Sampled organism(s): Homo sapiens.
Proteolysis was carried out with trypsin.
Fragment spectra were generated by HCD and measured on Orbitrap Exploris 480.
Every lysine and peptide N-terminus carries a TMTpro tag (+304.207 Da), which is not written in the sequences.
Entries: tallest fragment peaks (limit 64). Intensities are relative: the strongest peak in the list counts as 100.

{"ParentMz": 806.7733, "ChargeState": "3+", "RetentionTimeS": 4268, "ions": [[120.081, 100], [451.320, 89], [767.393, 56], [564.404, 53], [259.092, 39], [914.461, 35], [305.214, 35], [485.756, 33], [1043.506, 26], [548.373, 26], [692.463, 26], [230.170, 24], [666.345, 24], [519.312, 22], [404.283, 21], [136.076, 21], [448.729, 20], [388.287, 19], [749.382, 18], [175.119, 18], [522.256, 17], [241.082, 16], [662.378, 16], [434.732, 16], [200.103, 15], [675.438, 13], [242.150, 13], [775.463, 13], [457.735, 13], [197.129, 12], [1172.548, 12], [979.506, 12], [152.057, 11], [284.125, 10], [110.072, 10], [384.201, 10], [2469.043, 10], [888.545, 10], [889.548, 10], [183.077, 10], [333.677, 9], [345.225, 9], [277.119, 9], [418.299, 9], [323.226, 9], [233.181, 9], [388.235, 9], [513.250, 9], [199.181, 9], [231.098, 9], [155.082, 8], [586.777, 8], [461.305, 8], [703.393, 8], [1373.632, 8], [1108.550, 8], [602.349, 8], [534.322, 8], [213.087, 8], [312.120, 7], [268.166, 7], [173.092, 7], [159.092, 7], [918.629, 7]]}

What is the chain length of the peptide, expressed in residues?
15 residues in total.

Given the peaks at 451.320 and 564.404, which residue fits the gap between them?
The two peaks differ by 113.084; this matches leucine or isoleucine (L/I), residue mass 113.084.

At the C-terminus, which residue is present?
Lysine (K)

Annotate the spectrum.
451.320 is y1 +K, 564.404 is y2 +L, 692.463 is y3 +Q, 918.629 is y5 +LL, 404.283 is b1 +V, 519.312 is b2 +D, 666.345 is b3 +M[+15.9949], 767.393 is b4 +T, 914.461 is b5 +F, 1043.506 is b6 +E, 1172.548 is b7 +E, 675.438 is y3-NH3, 602.349 is b3-CH4SO, 703.393 is b4-CH4SO, 749.382 is b4-H2O, 979.506 is b6-CH4SO, 1108.550 is b7-CH4SO, 200.103 is internal-AQ, 231.098 is internal-EE-CO, 241.082 is internal-EE-H2O, 242.150 is internal-QL, 259.092 is internal-EE, 277.119 is internal-FE, 120.081 is imm. F, 305.214 is tag ion

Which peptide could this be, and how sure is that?
1. VDM[+15.9949]TFEEEAQLLQLK - very high

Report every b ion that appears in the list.
b1, b2, b3, b4, b5, b6 and b7.

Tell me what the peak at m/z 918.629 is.
mz=918.629; ion=y5; description=the last 5 residues (LLQLK), charge 1+